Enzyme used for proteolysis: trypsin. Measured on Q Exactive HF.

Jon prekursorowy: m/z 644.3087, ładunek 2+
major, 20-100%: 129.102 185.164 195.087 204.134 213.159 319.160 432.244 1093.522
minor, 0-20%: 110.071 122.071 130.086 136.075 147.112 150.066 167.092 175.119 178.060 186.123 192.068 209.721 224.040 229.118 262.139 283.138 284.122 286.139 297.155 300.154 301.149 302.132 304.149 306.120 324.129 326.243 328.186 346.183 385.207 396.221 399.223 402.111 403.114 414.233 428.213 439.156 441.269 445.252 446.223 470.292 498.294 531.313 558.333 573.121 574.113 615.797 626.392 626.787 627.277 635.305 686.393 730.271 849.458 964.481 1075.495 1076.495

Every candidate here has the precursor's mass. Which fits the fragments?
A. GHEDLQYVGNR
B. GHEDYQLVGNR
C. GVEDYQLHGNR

GHEDYQLVGNR, listed as B. Matched b and y ions: 10 for A, 13 for B and 4 for C.

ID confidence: 0.99
Assigned peaks: 175.119 [y1], 346.183 [y3], 445.252 [y4], 558.333 [y5], 686.393 [y6], 849.458 [y7], 964.481 [y8], 1093.522 [y9], 615.797 [y10++], 195.087 [b2], 324.129 [b3], 439.156 [b4], 730.271 [b6], 1076.495 [y9-NH3], 306.120 [b3-H2O], 167.092 [a2], 635.305 [prec-H2O++], 110.071 [Imm-H], 136.075 [Imm-Y]